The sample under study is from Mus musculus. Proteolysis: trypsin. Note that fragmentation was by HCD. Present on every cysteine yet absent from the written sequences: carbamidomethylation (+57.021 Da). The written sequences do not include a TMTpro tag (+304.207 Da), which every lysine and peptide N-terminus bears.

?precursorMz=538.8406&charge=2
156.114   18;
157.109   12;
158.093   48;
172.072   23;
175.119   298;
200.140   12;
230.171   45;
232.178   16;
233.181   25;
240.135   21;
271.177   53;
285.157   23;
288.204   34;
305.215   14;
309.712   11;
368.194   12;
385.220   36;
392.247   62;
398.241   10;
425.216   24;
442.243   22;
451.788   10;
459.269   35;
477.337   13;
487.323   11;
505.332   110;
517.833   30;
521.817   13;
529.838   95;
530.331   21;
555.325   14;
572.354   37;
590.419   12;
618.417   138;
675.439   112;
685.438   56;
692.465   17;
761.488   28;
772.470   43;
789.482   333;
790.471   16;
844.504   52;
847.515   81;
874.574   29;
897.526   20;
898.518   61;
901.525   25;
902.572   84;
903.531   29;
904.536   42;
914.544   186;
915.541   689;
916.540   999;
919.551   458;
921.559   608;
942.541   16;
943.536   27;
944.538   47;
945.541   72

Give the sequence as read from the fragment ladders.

Precursor (2+) at m/z 538.8406: neutral mass 1075.667 Da.

Here is the y series, read from the C-terminus and starting from water plus a proton (19.018):
y1 175.119: +156.101 = R
y2 288.204: +113.085 = L/I
y4 459.269: +171.065 = maybe G + N; order not shown
y5 572.354: +113.085 = L/I
y6 685.438: +113.084 = L/I
From: last y ion; to: whole peptide (MH+); difference: 391.24 = S with the terminal +304.21

b series, N-terminal end first, starting from the mass of a proton (1.007):
b1 392.247: +391.240 = S with the terminal +304.21
b2 505.332: +113.085 = L/I
b3 618.417: +113.085 = L/I
b4 675.439: +57.022 = G
b5 789.482: +114.043 = N
b6 902.572: +113.090 = L/I
The whole peptide (MH+ - H2O) lies 156.09 above the last b ion, matching R

SLLGNIR matches; calculated mass 1075.667 Da. Telling L from I takes more than these masses.

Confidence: firm
Annotation:
157.109,y1-H2O
158.093,y1-NH3
175.119,y1
271.177,y2-NH3
285.157,int LGN
288.204,y2
305.215,intact tag
385.220,y3-NH3
392.247,b1
398.241,int LLGN
442.243,y4-NH3
459.269,y4
477.337,a2
487.323,b2-H2O
505.332,b2
529.838,precursor-H2O^2+
530.331,precursor-NH3^2+
555.325,y5-NH3
572.354,y5
590.419,a3
618.417,b3
675.439,b4
685.438,y6
761.488,a5
789.482,b5
874.574,a6
902.572,b6